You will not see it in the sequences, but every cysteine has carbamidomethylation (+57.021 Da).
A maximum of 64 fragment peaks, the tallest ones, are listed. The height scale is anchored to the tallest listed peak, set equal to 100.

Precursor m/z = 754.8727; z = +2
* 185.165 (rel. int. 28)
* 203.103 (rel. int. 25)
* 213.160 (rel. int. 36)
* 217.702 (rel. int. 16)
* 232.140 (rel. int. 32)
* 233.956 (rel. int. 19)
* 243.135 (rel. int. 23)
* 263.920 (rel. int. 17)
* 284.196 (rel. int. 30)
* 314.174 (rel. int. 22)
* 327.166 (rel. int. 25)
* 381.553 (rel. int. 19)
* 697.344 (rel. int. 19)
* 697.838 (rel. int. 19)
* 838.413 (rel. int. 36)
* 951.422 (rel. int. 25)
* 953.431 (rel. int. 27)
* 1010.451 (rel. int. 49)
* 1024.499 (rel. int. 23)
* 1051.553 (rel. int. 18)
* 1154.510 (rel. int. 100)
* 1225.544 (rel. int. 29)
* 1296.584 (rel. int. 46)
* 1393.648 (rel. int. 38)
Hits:
- VLAAGSGN(deam)GADYSLGR, probability 90%
Formula: C63H101N19O24; Intensity explained: 57%; Bonds covered: 7 of 15; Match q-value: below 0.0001; Protein match: GDP-mannose-dependent alpha-(1-2)-phosphatidylinositol mannosyltransferase (pimA2, A0A0D8FXF3); Protein positions: 37-52; Species: Ferrimicrobium acidiphilum; Order not shown by the fragments: V1-L2, G5-S6, G9-L14, G15-R16
Interpreted peaks:
| m/z | ion |
|---|---|
| 232.140 | y(2) |
| 838.413 | y(8) |
| 953.431 | y(9) |
| 1010.451 | y(10) |
| 1154.510 | y(12) |
| 1225.544 | y(13) |
| 1296.584 | y(14) |
| 213.160 | b(2) |
| 284.196 | b(3) |
| 185.165 | a(2) |

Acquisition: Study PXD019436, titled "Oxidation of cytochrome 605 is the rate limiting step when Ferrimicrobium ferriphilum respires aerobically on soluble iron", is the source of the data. The sample comes from Ferrimicrobium acidiphilum DSM 19497. The sample: strain: DSM 19497; material: cells. Digest: trypsin. Fragmentation: HCD; instrument: Orbitrap Fusion.